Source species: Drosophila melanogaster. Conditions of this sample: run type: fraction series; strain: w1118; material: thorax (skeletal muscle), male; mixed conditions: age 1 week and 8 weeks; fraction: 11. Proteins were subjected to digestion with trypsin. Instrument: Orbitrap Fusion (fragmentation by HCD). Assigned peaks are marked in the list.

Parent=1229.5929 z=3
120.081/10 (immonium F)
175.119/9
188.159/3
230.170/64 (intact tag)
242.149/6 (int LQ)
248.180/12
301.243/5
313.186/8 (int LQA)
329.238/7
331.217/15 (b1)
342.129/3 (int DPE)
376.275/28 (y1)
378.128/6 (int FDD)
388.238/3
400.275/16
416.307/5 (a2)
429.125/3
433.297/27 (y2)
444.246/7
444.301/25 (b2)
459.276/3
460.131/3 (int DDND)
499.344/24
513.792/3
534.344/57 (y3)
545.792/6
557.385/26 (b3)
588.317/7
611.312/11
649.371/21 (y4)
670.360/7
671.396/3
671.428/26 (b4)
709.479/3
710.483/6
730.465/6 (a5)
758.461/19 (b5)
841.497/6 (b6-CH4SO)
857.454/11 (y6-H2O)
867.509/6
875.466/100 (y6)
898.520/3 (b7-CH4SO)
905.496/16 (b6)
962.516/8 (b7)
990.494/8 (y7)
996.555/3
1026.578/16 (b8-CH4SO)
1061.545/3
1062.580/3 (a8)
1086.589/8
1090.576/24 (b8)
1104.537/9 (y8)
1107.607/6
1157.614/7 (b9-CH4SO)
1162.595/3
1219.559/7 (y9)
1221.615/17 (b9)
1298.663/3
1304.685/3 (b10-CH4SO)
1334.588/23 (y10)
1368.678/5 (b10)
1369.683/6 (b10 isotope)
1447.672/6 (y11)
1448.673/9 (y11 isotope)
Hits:
  [TMT6plex]-TILNSM[Oxidation]GQMFDDSELQALIDDNDPEDTGK[TMT6plex] (confidence 99%)
Formula: C149[13C]8H250N36[15N]2O59S2
Explained intensity: 79%
Backbone bonds with an ion: 20 of 28
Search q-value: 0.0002
Protein: GEO07854p1 (TpnC25D, Q9VMT2)
Location: 32-60
Taxon: Drosophila melanogaster
Measured neutral mass: 3685.757 Da
Residues the ladder does not order: D11-L18, P24-E25